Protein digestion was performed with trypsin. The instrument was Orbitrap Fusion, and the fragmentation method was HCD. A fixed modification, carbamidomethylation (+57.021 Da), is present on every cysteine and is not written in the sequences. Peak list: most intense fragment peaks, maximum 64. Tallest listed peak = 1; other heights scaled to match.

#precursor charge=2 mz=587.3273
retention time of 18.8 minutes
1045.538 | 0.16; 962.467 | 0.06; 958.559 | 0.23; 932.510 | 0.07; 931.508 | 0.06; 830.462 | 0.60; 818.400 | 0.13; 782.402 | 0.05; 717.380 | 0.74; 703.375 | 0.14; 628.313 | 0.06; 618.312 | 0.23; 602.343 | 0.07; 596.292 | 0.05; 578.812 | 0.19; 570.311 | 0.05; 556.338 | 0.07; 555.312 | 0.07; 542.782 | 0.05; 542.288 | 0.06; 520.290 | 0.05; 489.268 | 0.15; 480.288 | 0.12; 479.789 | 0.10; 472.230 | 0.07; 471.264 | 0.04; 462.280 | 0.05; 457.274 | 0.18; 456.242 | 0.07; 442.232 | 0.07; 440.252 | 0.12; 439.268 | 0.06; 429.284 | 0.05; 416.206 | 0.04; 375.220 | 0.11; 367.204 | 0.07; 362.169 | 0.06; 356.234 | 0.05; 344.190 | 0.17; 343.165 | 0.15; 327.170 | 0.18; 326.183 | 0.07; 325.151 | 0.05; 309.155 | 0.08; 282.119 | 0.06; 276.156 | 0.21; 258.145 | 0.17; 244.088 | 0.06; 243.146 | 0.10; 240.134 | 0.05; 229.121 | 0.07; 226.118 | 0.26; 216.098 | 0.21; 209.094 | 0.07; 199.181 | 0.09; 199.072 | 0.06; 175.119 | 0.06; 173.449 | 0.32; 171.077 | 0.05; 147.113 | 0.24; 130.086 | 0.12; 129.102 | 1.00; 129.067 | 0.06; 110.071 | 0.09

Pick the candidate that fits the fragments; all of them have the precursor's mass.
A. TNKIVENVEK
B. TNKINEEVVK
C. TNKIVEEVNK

Candidate A. Compare the matched b and y ions: 13 for A, 8 for B and 11 for C.

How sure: very strong
Ion assignments:
129.102	y1-H2O
130.086	y1-NH3
147.113	y1
199.072	b2-NH3
216.098	b2
243.146	NK internal
258.145	y2-H2O
276.156	y2
326.183	b3-H2O
327.170	b3-NH3
344.190	b3
375.220	y3
429.284	a4
439.268	b4-H2O
440.252	b4-NH3
442.232	VENV internal
456.242	IVEN internal
457.274	b4
471.264	y4-H2O
479.789	y8^2
480.288	y8^2+i
489.268	y4
556.338	b5
578.812	parent-NH3^2
618.312	y5
717.380	y6
782.402	b7-NH3
830.462	y7
958.559	y8